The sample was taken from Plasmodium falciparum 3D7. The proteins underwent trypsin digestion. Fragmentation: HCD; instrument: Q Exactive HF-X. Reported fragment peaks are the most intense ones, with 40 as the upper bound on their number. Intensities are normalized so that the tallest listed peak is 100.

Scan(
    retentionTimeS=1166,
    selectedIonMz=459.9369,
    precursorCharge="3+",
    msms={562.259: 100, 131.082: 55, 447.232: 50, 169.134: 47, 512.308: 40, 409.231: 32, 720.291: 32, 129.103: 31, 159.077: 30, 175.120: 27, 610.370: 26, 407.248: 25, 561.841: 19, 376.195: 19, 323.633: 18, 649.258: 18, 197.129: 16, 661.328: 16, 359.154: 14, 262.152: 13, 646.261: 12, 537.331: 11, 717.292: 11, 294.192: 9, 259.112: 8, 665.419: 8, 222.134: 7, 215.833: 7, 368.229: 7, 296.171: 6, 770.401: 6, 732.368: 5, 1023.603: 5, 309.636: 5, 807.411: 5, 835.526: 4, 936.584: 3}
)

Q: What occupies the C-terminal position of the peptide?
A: R, arginine.

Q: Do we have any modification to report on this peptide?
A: Modifications to report: none.

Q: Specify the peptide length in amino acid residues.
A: The peptide has 13 residues.

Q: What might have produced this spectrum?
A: SAPVSTGIKKPHR - 0.99

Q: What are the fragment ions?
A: 131.08 is a2, 512.31 is y9++, 409.23 is y3, 159.08 is b2, 175.12 is y1, 610.37 is y11++, 407.25 is y11+++, 561.84 is y10++, 537.33 is y4, 665.42 is y5, 1023.60 is y9, 835.53 is y7, 936.58 is y8